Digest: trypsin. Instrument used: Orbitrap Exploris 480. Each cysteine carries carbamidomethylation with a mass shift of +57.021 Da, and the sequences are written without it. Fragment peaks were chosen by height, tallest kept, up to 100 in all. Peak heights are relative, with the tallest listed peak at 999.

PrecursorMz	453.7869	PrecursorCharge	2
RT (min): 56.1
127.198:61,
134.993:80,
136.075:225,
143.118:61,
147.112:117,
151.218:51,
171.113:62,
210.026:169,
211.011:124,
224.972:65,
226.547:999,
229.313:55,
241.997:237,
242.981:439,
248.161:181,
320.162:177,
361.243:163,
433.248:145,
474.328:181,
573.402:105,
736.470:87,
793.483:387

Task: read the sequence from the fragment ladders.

Precursor (2+) at m/z 453.7869: neutral mass 905.559 Da.

For the y series, read from the C-terminus and start from water plus a proton (19.018):
y1 147.112: +128.094 = K
y2 248.161: +101.049 = T
y3 361.243: +113.082 = L/I
y4 474.328: +113.085 = L/I
y5 573.402: +99.074 = V
y6 736.470: +163.068 = Y
y7 793.483: +57.013 = G
How far from the last y ion to MH+? 113.08 = L/I

Starting from a proton (1.007), the b series reads from the N-terminus:
b2 171.113: +170.106 = tentatively A + V, or G + L/I, order unknown
b4 433.248: +262.135 = tentatively V + Y, order unknown

Matched peptide: IGYVLLTK. Calculated mass: 905.559 Da. Caveat: nothing in these steps tells L from I.

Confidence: high
Annotation:
136.08 → imm(Y)
143.12 → a2
147.11 → y1
171.11 → b2
248.16 → y2
320.16 → internal-GYV
361.24 → y3
433.25 → b4
474.33 → y4
573.40 → y5
736.47 → y6
793.48 → y7